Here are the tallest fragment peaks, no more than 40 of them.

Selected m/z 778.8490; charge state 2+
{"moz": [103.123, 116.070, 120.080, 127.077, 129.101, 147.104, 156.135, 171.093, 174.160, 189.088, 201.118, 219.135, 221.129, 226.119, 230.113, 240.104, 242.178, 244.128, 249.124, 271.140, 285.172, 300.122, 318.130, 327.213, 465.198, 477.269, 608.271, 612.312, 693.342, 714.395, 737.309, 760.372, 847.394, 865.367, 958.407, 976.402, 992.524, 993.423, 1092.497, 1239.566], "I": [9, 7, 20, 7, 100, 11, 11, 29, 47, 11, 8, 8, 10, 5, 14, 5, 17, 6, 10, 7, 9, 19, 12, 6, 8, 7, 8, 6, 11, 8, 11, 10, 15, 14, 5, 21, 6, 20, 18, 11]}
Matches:
- STEFVQQEW[Dioxidation]NEK, 85%
Molecular formula: C67H97N17O26 | Monoisotopic mass: 1555.6791 Da | Error: +2.8 ppm | Backbone bonds with an ion: 7 of 11 | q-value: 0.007 | Stretches of unproven order: S1-T2, W9-K12
Fragment assignments:
  120.080 F immonium
  129.101 y1-H2O
  189.088 b2
  300.122 b3-H2O
  318.130 b3
  465.198 b4
  608.271 y4
  737.309 y5
  865.367 y6
  976.402 y7-NH3
  993.423 y7
  1092.497 y8
  1239.566 y9

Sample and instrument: Enzymatic digestion was performed using trypsin.